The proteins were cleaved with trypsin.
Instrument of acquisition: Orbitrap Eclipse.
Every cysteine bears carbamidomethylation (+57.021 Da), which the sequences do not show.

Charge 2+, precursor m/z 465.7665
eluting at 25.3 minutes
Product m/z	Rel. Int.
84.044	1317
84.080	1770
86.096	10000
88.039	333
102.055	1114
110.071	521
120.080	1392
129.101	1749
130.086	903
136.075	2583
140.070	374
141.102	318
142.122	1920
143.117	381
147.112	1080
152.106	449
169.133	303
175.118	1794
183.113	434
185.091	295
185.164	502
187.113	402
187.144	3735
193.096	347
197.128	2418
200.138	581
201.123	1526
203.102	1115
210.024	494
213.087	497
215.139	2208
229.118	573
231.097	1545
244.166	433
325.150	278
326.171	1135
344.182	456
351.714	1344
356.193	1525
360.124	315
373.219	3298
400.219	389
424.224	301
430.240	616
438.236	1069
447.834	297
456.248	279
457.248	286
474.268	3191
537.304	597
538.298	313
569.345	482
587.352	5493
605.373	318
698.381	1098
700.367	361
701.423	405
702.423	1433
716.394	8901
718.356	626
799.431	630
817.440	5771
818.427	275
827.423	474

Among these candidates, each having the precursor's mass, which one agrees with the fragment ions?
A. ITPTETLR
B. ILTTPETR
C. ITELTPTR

C, that is, ITELTPTR. Matched b and y fragment ions: 4 for A, 2 for B and 8 for C.

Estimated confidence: 99%
Marked peaks: {"86.096": "imm L/I", "716.394": "y6", "817.440": "y7", "587.352": "y5", "187.144": "a2", "373.219": "y3", "474.268": "y4", "197.128": "b2-H2O", "215.139": "b2", "175.118": "y1", "231.097": "int. TE", "356.193": "y3-NH3", "84.044": "imm E-H2O", "326.171": "b3-H2O", "203.102": "int. TE-CO", "102.055": "imm E", "698.381": "y6-H2O", "799.431": "y7-H2O", "213.087": "int. TE-H2O", "569.345": "y5-H2O", "344.182": "b3", "400.219": "y7-H2O++", "457.248": "parent-NH3++"}